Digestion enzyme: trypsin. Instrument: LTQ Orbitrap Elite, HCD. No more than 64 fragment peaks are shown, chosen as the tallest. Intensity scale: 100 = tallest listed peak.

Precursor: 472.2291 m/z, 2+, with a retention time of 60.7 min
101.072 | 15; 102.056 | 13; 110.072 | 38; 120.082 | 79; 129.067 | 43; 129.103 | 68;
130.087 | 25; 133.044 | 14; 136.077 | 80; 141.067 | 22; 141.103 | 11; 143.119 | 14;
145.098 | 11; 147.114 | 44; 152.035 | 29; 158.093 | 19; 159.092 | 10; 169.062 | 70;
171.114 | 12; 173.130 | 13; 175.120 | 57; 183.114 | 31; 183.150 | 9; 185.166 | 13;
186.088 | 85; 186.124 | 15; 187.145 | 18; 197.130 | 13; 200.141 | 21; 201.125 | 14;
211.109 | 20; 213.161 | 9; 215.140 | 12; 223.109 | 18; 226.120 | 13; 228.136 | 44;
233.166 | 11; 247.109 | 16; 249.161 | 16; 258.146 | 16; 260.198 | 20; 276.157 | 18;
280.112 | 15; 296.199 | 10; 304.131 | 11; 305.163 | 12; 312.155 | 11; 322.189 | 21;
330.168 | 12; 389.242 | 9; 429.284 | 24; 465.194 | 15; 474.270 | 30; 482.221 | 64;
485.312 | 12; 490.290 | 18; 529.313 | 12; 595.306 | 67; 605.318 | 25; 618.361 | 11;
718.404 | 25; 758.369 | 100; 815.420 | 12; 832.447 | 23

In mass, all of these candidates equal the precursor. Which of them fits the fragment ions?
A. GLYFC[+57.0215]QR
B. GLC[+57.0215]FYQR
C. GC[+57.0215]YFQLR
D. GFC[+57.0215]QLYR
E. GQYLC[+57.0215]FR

The peptide is GQYLC[+57.0215]FR (E).

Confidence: 99%
Peak assignments: 175.120 y1 +R; 322.189 y2 +F; 482.221 y3 +C[+57.0215]; 595.306 y4 +L; 758.369 y5 +Y; 186.088 b2 +GQ; 305.163 y2-NH3; 465.194 y3-NH3; 169.062 b2-NH3; 158.093 a2; 101.072 imm Q; 120.082 imm F; 133.044 imm C(cam); 136.077 imm Y